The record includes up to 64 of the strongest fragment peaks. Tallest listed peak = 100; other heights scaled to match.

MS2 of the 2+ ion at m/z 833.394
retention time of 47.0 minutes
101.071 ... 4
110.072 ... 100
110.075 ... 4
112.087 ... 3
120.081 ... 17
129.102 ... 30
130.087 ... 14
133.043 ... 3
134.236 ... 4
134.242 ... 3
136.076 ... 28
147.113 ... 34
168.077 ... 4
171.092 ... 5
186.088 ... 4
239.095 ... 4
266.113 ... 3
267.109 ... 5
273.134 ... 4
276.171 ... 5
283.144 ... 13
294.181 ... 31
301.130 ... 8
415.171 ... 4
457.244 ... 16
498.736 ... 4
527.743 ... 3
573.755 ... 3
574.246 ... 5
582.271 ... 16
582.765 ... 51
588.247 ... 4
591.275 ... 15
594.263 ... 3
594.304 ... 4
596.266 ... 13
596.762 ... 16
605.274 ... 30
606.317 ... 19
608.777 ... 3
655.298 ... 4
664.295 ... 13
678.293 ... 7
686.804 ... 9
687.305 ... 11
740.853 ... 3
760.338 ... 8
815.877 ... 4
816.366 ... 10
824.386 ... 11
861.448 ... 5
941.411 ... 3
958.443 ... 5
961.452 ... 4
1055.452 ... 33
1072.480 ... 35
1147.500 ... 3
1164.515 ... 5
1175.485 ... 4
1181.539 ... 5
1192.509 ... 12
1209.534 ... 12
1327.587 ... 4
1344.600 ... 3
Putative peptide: QGPGPSRDYNHYFK
How sure: very high
Close rivals: none close
Elemental formula: C75H104N22O22
Calculated mass: 1664.7696 Da
Explained intensity: 71%
Backbone bonds with an ion: 6 of 13
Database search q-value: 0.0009
Peaks accounted for: 147.113 = y1 | 294.181 = y2 | 457.244 = y3 | 594.304 = y4 | 740.853 = y12(2+) | 186.088 = b2 | 958.443 = b9 | 1072.480 = b10 | 1209.534 = b11 | 605.274 = b11(2+) | 686.804 = b12(2+) | 760.338 = b13(2+) | 129.102 = y1-18 | 130.087 = y1-17 | 276.171 = y2-18 | 655.298 = y10-17(2+) | 168.077 = b2-18 | 266.113 = b3-17 | 941.411 = b9-17 | 1055.452 = b10-17 | 527.743 = b10-18(2+) | 1192.509 = b11-17 | 596.266 = b11-18(2+) | 596.762 = b11-17(2+) | 678.293 = b12-17(2+) | 101.071 = a1 | 1181.539 = a11 | 824.386 = parent-18(2+) | 273.134 = internal HY-28 | 301.130 = internal HY | 415.171 = internal YNH | 110.072 = immonium H | 112.087 = immonium R-17 | 120.081 = immonium F | 136.076 = immonium Y | 687.305 = b12(2+) isotope

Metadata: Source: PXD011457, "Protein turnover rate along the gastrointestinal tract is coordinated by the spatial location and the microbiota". This one is from Mus musculus. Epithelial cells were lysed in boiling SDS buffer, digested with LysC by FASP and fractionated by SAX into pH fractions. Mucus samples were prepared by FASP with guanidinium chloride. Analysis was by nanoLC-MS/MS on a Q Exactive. Experimental condition: fraction: SAX fraction pH 11. Precursor fragmentation: HCD.